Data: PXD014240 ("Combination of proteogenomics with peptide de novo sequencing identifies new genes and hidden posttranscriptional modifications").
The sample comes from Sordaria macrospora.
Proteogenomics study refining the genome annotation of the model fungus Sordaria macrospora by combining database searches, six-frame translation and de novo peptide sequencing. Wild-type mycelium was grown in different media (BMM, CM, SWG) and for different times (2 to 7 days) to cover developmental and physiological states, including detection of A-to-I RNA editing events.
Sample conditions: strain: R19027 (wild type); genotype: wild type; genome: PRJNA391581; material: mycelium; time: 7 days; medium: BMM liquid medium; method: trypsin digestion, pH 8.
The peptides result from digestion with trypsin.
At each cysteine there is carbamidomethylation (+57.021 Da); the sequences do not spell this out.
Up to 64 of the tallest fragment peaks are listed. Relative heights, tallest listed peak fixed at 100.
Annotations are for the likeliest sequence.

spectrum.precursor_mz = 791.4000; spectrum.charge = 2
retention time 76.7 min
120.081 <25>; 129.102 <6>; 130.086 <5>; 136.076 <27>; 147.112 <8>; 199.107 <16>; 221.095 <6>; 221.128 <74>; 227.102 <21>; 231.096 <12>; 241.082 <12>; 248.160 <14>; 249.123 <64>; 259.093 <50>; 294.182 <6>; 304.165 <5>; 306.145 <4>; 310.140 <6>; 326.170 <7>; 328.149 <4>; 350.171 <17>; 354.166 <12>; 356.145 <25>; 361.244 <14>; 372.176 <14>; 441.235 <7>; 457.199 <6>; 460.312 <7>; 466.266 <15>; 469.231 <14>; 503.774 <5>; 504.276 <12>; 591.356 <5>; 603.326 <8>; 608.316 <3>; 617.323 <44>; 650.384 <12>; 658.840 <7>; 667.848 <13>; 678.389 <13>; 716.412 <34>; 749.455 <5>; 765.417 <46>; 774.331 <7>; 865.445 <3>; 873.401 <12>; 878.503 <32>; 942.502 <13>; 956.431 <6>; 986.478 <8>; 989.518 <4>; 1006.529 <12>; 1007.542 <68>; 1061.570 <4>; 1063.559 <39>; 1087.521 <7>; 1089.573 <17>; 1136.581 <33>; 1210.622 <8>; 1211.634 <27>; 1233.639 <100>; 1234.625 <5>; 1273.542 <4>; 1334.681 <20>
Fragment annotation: 147.112 y1 +K, 294.182 y2 +F, 466.266 y4 +TA, 650.384 y6 +AI, 749.455 y7 +V, 1006.529 y9 +PC, 503.774 y9++, 1063.559 y10 +G, 1210.622 y11 +F, 259.093 b2 +EE, 372.176 b3 +I, 129.102 y1-H2O, 130.086 y1-NH3, 989.518 y9-NH3, 241.082 b2-H2O, 354.166 b3-H2O, 231.096 a2, 120.081 Imm-F
Peptide: EEIFGPCVAITAFK
Posterior probability: 0.99
PTMs: only the fixed ones
Chemical formula: C73H112N16O21S
Explained intensity: 22%
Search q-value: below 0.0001
From protein: aldehyde dehydrogenase (NAD(+)) (SMACR_06449, A0A8S8ZH80)
Protein positions: 446-459
Observed mass: 1580.785 Da
Apparently also in the isolation window: TFTPEEISSMVLTK (2+, m/z 791.90): 248.160 y2, 249.123 b2, 350.171 b3, 361.244 y3, 460.312 y4, 591.356 y5, 678.389 y6, 765.417 y7, 878.503 y8, 1007.542 y9, 1136.581 y10, 1233.639 y11, 1334.681 y12